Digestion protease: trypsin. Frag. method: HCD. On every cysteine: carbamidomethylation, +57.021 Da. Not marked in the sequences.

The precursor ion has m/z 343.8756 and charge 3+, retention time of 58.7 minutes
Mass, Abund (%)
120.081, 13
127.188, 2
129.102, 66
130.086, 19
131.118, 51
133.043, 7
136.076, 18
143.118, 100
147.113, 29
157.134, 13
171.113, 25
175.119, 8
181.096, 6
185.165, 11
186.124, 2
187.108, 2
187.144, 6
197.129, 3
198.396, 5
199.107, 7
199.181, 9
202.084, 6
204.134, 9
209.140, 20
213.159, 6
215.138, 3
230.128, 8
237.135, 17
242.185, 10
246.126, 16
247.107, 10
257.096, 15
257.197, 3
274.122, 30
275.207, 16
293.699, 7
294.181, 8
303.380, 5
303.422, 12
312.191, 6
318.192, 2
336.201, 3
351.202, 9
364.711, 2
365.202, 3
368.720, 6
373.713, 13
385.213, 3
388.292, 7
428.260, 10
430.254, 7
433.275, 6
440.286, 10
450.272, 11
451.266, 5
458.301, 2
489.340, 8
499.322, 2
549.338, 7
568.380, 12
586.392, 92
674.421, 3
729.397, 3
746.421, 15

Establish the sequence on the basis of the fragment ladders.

The precursor at m/z 343.8756 with charge 3+ has a neutral mass of 1028.605 Da.

Starting from water plus a proton (19.018), the y series reads from the C-terminus:
y1 147.113: +128.095 = K
y2 275.207: +128.094 = K
y3 388.292: +113.085 = L/I
y4 489.340: +101.048 = T
y5 586.392: +97.052 = P
y6 746.421: +160.029 = C(+57.02)
What is left from the last y ion to MH+: 283.19 = a stretch of undetermined residues

Partial sequence: <gap 283.19>CPTLKK. L stands for leucine or isoleucine, which have the same mass.

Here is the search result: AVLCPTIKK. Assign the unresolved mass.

AVL accounts for the 283.19 gap (calc. 283.190).
The peptide's calculated mass is 1028.605 Da.

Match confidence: confident
Assignments:
129.102  y1-H2O
130.086  y1-NH3
133.043  imm(C(cam))
143.118  a2
147.113  y1
171.113  b2
181.096  internal PT-H2O
185.165  internal VL-CO
187.144  internal TI-CO
197.129  internal TI-H2O
199.107  internal PT
213.159  internal VL
215.138  internal TI
242.185  internal IK
246.126  internal LC-CO
257.197  y2-H2O
274.122  internal LC
275.207  y2
293.699  y5 2+
294.181  internal PTI-H2O
312.191  internal PTI
364.711  y6-H2O 2+
365.202  y6-NH3 2+
373.713  y6 2+
388.292  y3
430.254  y7 2+
440.286  internal PTIK
489.340  y4
568.380  y5-H2O
586.392  y5
729.397  y6-NH3
746.421  y6